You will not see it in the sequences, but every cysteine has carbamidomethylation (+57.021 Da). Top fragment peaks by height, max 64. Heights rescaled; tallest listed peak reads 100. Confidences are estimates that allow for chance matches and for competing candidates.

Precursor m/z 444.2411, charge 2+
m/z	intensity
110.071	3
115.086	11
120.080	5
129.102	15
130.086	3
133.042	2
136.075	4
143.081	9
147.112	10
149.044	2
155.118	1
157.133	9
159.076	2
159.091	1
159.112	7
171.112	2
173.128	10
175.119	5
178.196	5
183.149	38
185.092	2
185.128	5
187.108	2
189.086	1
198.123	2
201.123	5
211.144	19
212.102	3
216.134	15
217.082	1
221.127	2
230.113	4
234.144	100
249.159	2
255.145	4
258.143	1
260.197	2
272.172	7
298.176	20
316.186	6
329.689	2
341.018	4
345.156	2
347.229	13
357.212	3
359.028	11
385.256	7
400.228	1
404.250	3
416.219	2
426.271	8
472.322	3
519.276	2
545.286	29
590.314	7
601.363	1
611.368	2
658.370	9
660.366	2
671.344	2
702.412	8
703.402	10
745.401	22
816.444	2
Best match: AASLCLPR
Probability correct: 99%
Modified residues: only the fixed ones | Theoretical neutral mass: 886.4695 Da | Share of listed intensity explained: 23% | Species: Homo sapiens
Ions assigned: a2 115.086 | Imm-C(cam) 133.042 | b2 143.081 | y1 175.119 | b3-H2O 212.102 | b3 230.113 | y2-NH3 255.145 | y2 272.172 | y5++ 329.689 | y3 385.256 | y4 545.286 | y5 658.370 | y6 745.401 | y7 816.444
Probably mixed in: ALIADSGLK [z=2] - y1 147.112 | b2 185.128 | y2 260.197 | y4 404.250 | y5 519.276 | y6 590.314 | y7 703.402

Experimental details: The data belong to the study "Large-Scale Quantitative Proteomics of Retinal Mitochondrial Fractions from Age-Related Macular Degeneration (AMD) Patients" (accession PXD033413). Derived from Homo sapiens. Recorded for this sample: material: retinal pigment epithelium, organelle-enriched fraction; clinical group: early AMD (Minnesota Grading System stage 2). Proteins were subjected to digestion with trypsin. Data were collected on Orbitrap Fusion Lumos.